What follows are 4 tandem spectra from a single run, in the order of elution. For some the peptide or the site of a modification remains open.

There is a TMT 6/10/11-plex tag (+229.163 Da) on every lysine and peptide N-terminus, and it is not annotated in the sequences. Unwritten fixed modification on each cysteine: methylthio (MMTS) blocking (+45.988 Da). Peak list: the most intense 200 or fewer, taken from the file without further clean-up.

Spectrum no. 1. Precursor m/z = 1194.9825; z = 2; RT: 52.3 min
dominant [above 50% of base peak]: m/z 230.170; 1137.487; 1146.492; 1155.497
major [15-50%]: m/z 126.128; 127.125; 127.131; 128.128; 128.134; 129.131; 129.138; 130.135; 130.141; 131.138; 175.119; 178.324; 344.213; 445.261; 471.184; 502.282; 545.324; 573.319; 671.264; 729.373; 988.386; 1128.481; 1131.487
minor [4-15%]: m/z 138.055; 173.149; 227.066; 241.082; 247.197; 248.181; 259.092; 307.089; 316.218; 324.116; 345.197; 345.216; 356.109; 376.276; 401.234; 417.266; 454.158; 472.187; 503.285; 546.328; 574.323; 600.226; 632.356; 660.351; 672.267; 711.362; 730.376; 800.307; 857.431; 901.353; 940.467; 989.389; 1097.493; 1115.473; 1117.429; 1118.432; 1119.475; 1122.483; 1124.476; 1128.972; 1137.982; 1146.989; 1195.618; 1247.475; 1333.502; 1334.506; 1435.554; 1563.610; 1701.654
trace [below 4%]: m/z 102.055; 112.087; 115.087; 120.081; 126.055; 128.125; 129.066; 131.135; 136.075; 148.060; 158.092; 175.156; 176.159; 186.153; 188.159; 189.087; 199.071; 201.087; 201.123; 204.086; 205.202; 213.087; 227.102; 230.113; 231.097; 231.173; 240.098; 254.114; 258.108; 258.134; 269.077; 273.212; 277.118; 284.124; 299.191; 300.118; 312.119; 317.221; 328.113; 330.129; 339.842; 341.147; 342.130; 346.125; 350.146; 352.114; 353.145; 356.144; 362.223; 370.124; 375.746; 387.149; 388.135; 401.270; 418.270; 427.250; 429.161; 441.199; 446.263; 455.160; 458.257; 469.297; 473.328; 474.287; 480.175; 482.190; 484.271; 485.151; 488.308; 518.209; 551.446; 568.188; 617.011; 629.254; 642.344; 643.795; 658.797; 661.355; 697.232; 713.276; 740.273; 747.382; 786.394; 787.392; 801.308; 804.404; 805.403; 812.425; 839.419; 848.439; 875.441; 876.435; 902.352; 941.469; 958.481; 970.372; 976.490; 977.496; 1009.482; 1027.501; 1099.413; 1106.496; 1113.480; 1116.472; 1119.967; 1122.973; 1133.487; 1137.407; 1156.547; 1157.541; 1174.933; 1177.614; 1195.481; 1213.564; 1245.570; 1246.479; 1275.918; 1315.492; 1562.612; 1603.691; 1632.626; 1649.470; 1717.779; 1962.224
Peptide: NTGASSGATS(+79.97)EESTEAEFCR 0.55 or NTGASSGAT(+79.97)SEESTEAEFCR 0.40
Peak identities (first sequence):
- E immonium, 102.055
- R-NH3 immonium, 112.087
- F immonium, 120.081
- reporter, 126.128
- reporter, 127.125
- reporter, 127.131
- reporter, 128.125
- reporter, 128.128
- reporter, 128.134
- reporter, 129.131
- reporter, 129.138
- reporter, 130.135
- reporter, 130.141
- reporter, 131.135
- reporter, 131.138
- y1-NH3, 158.092
- y1, 175.119
- int. TGA, 230.113
- tag ion, 230.170
- tag ion M+1, 231.173
- y2-NH3, 307.089
- int. EAE-H2O, 312.119
- a1, 316.218
- a1 M+1, 317.221
- y2, 324.116
- int. EES-H2O, 328.113
- int. EAE, 330.129
- b1, 344.213
- b1 M+1, 345.216
- int. EES, 346.125
- a2, 417.266
- a2 M+1, 418.270
- b2-H2O, 427.250
- b2, 445.261
- b2 M+1, 446.263
- y3-NH3, 454.158
- y3-NH3 M+1, 455.160
- y3, 471.184
- y3 M+1, 472.187
- a3, 474.287
- b3-H2O, 484.271
- b3, 502.282
- b3 M+1, 503.285
- a4, 545.324
- a4 M+1, 546.328
- b4, 573.319
- b4 M+1, 574.323
- y4, 600.226
- a5, 632.356
- b5-H2O, 642.344
- b5, 660.351
- b5 M+1, 661.355
- y5, 671.264
- y5 M+1, 672.267
- b6-H2O, 729.373
- b6-H2O M+1, 730.376
- b6, 747.382
- b7-H2O, 786.394
- b7-H2O M+1, 787.392
- y6, 800.307
- y6 M+1, 801.308
- b7, 804.404
- b7 M+1, 805.403
- b8-H2O, 857.431
- b8, 875.441
- y7, 901.353
- y7 M+1, 902.352
- b9-H2O, 958.481
- y8-H2O, 970.372
- b9, 976.490
- b9 M+1, 977.496
- y8, 988.386
- y8 M+1, 989.389
- y9-H2O, 1099.413
- y9, 1117.429
- y9 M+1, 1118.432
- y10, 1246.479
- y10 M+1, 1247.475
- y11-H3PO4, 1315.492
- b15-NH3, 1701.654

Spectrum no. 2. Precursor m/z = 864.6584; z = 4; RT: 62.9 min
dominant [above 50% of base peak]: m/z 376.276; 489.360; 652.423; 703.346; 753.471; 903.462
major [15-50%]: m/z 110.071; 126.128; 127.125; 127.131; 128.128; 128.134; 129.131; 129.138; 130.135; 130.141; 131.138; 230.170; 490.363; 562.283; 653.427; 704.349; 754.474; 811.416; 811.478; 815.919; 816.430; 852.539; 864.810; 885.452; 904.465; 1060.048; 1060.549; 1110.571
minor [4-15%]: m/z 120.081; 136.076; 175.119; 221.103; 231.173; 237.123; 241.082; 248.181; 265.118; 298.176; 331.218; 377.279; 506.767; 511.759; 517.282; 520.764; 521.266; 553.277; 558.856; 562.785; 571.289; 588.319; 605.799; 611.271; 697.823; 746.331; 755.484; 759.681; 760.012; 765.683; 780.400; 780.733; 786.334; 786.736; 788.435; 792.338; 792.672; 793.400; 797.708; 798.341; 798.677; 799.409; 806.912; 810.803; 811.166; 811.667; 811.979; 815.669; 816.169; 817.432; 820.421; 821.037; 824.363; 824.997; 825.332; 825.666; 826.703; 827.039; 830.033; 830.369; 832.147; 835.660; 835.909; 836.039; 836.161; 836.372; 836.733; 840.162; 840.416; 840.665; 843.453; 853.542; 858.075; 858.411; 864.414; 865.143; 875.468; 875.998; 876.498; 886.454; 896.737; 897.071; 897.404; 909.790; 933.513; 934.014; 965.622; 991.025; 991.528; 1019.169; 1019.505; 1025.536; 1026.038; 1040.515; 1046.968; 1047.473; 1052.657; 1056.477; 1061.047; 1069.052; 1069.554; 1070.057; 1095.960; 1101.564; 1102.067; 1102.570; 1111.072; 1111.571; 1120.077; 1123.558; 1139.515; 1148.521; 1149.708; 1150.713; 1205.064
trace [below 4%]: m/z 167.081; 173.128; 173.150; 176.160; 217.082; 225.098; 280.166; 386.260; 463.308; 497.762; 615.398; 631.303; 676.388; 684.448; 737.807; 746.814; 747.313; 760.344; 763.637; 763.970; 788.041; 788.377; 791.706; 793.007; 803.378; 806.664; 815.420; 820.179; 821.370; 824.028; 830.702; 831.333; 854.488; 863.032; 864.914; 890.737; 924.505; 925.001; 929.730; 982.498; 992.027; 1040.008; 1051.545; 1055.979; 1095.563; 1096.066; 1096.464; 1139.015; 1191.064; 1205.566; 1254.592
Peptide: TGEADLSHT(+79.97)SS(+79.97)DDESRAGTPSLVTYLK 0.85 or TGEADLSHTS(+79.97)S(+79.97)DDESRAGTPSLVTYLK 0.05
Modifications: phosphorylation on T9 and phosphorylation on S11
Mass error: +2.8 ppm
Order taken from the database: G2-E3, S10-S11, S15-T19
Peak identities (first sequence):
- H immonium, 110.071
- reporter, 126.128
- reporter, 127.125
- reporter, 127.131
- reporter, 128.128
- reporter, 128.134
- reporter, 129.131
- reporter, 129.138
- reporter, 130.135
- reporter, 130.141
- reporter, 131.138
- Y immonium, 136.076
- int. ES, 217.082
- int. SH, 225.098
- tag ion, 230.170
- tag ion M+1, 231.173
- int. TY-CO, 237.123
- int. TY, 265.118
- int. PSL-H2O, 280.166
- int. PSL, 298.176
- b1, 331.218
- y1, 376.276
- y1 M+1, 377.279
- y2, 489.360
- y2 M+1, 490.363
- b8-H2O++, 511.759
- b3, 517.282
- b8++, 520.764
- b8++ M+1, 521.266
- b9-H3PO4++, 562.283
- b9-H3PO4++ M+1, 562.785
- b4, 588.319
- b10-H3PO4++, 605.799
- b9++, 611.271
- y3, 652.423
- y3 M+1, 653.427
- b5, 703.346
- b5 M+1, 704.349
- b12-H3PO4++, 746.814
- b12-H3PO4++ M+1, 747.313
- y4, 753.471
- y4 M+1, 754.474
- y4 M+2, 755.484
- a6, 788.435
- y13++, 811.478
- y13++ M+1, 811.979
- b6, 816.430
- b6 M+1, 817.432
- precursor-H3PO4++++, 840.162
- precursor-H3PO4++++ M+1, 840.416
- precursor-H3PO4++++ M+2, 840.665
- y5, 852.539
- y5 M+1, 853.542
- a7, 875.468
- y14++, 875.998
- y14++ M+1, 876.498
- b7-H2O, 885.452
- b7-H2O M+1, 886.454
- b7, 903.462
- b7 M+1, 904.465
- y15-H2O++, 924.505
- y15-H2O++ M+1, 925.001
- y15++, 933.513
- y15++ M+1, 934.014
- y6, 965.622
- y16++, 991.025
- y16++ M+1, 991.528
- y16++ M+2, 992.027
- y17-H3PO4++, 1025.536
- y17-H3PO4++ M+1, 1026.038
- b8, 1040.515
- y7, 1052.657
- y18-H3PO4++, 1069.052
- y18-H3PO4++ M+1, 1069.554
- y18-H3PO4++ M+2, 1070.057
- b9-H3PO4, 1123.558
- y8, 1149.708
- y8 M+1, 1150.713

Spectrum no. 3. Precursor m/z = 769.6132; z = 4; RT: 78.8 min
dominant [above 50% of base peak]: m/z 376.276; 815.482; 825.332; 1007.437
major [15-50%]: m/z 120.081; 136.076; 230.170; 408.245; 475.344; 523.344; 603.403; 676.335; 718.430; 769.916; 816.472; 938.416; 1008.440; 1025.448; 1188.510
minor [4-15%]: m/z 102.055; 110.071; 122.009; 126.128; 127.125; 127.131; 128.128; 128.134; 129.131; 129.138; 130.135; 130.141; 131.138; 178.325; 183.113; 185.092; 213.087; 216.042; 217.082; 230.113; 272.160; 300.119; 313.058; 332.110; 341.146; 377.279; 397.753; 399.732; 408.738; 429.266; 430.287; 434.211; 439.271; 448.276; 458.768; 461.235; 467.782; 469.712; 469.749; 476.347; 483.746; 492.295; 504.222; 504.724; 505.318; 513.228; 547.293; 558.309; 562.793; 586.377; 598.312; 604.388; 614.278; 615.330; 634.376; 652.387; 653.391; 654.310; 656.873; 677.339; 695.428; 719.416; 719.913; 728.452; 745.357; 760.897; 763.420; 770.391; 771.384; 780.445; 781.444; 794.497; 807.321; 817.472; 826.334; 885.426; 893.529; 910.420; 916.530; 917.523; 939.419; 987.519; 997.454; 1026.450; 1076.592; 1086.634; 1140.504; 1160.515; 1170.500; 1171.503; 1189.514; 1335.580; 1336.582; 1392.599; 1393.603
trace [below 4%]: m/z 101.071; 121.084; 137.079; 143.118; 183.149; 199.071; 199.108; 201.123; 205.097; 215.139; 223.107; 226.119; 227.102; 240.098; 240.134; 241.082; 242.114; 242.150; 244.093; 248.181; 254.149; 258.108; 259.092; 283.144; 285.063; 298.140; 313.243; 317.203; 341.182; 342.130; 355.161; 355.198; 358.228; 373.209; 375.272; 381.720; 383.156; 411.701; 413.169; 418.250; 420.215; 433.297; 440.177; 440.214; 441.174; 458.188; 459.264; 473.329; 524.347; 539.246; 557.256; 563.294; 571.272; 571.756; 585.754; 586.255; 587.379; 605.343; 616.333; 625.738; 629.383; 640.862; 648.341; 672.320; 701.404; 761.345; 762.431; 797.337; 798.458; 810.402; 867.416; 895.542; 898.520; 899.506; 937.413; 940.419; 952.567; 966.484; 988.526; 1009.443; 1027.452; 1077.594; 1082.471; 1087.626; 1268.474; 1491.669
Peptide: STEECLSYFGVS(+79.97)ETTGLTPDQVK 0.60 or STEECLSYFGVSET(+79.97)TGLTPDQVK 0.25 or STEECLSYFGVSETT(+79.97)GLTPDQVK 0.15
Peak identities (first sequence):
- Q immonium, 101.071
- E immonium, 102.055
- F immonium, 120.081
- F immonium M+1, 121.084
- reporter, 126.128
- reporter, 127.125
- reporter, 127.131
- reporter, 128.128
- reporter, 128.134
- reporter, 129.131
- reporter, 129.138
- reporter, 130.135
- reporter, 130.141
- reporter, 131.138
- Y immonium, 136.076
- Y immonium M+1, 137.079
- int. LS-H2O, 183.113
- int. PD-CO, 185.092
- int. TP, 199.108
- int. LS, 201.123
- int. FG, 205.097
- int. PD, 213.087
- int. LT, 215.139
- tag ion, 230.170
- int. EE-H2O, 241.082
- int. DQ, 244.093
- int. TGL-H2O, 254.149
- int. EE, 259.092
- int. TGL, 272.160
- b1, 317.203
- int. PDQ, 341.146
- int. TTGL, 373.209
- y1, 376.276
- y1 M+1, 377.279
- y5-NH3++, 399.732
- y5++, 408.245
- b2, 418.250
- int. PDQV, 440.214
- y6++, 458.768
- y2, 475.344
- y2 M+1, 476.347
- b3, 547.293
- y3-NH3, 586.377
- y3-NH3 M+1, 587.379
- y3, 603.403
- a4, 648.341
- b4, 676.335
- b4 M+1, 677.339
- y4-NH3, 701.404
- y4, 718.430
- a5, 797.337
- y5-NH3, 798.458
- b5-H2O, 807.321
- y5, 815.482
- b5, 825.332
- b5 M+1, 826.334
- y6-H2O, 898.520
- y6-NH3, 899.506
- a6, 910.420
- y6, 916.530
- b6, 938.416
- b6 M+1, 939.419
- b6 M+2, 940.419
- a7, 997.454
- b7-H2O, 1007.437
- b7-H2O M+1, 1008.440
- b7-H2O M+2, 1009.443
- b7, 1025.448
- b7 M+1, 1026.450
- b7 M+2, 1027.452
- y8, 1086.634
- a8, 1160.515
- b8-H2O, 1170.500
- b8-H2O M+1, 1171.503
- b8, 1188.510
- b8 M+1, 1189.514
- b9, 1335.580
- b9 M+1, 1336.582
- b10, 1392.599
- b10 M+1, 1393.603
- b11, 1491.669

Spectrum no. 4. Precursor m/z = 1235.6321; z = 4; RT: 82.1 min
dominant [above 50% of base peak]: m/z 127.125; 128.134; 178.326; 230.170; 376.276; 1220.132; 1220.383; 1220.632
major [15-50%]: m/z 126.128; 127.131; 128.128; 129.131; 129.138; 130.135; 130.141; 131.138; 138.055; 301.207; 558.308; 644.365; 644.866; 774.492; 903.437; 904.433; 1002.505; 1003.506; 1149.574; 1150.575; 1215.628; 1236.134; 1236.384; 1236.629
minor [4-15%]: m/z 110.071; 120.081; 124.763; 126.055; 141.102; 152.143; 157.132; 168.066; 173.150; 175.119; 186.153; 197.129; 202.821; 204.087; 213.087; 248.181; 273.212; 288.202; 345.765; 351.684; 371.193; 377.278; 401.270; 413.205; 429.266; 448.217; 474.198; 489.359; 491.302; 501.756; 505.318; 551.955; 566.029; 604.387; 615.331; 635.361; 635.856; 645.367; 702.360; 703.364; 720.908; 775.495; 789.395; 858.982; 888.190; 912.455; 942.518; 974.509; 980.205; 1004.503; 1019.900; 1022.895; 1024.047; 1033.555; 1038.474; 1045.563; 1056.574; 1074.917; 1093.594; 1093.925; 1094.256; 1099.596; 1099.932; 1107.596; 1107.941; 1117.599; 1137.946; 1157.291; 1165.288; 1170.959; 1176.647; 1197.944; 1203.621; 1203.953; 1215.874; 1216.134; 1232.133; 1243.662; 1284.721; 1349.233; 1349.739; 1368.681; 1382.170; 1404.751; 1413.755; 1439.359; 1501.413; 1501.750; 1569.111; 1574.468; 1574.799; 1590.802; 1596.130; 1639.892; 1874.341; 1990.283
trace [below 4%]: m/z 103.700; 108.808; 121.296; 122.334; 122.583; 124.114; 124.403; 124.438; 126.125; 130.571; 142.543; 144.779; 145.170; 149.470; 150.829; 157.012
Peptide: AGAEGSSNVFSM(+15.99)FDQTQIQEFKEAFTVIDQNRDGIIDK 0.90
Modifications: oxidation on M12
Mass error: +0.8 ppm
Order taken from the database: G2-A3, S11-D29, Q30-D33, G34-I35
Peak identities:
- F immonium, 120.081
- reporter, 126.125
- reporter, 126.128
- reporter, 127.125
- reporter, 127.131
- reporter, 128.128
- reporter, 128.134
- reporter, 129.131
- reporter, 129.138
- reporter, 130.135
- reporter, 130.141
- reporter, 131.138
- tag ion, 230.170
- a1, 273.212
- b1, 301.207
- int. IQE, 371.193
- y1, 376.276
- y1 M+1, 377.278
- a3, 401.270
- b3, 429.266
- int. SNVF, 448.217
- y2, 491.302
- b4, 558.308
- y3, 604.387
- b5, 615.331
- y9-H2O++, 635.361
- y9-NH3++, 635.856
- y9++, 644.365
- y9++ M+1, 644.866
- y9++ M+2, 645.367
- b6, 702.360
- b6 M+1, 703.364
- y5, 774.492
- y5 M+1, 775.495
- b7, 789.395
- b8, 903.437
- b8 M+1, 904.433
- a9, 974.509
- b9, 1002.505
- b9 M+1, 1003.506
- b9 M+2, 1004.503
- b10, 1149.574
- b10 M+1, 1150.575

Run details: The material is from Mus musculus. The sample: strain: C57BL/6J; material: quadriceps muscle; extract: TiO2 phosphopeptide enrichment (acetyl-lysine flow-through); sex: male; mixed groups: young, aged, aged + Corylin, pooled reference. Proteolytic enzyme: trypsin. Note that the instrument was Orbitrap Fusion Lumos.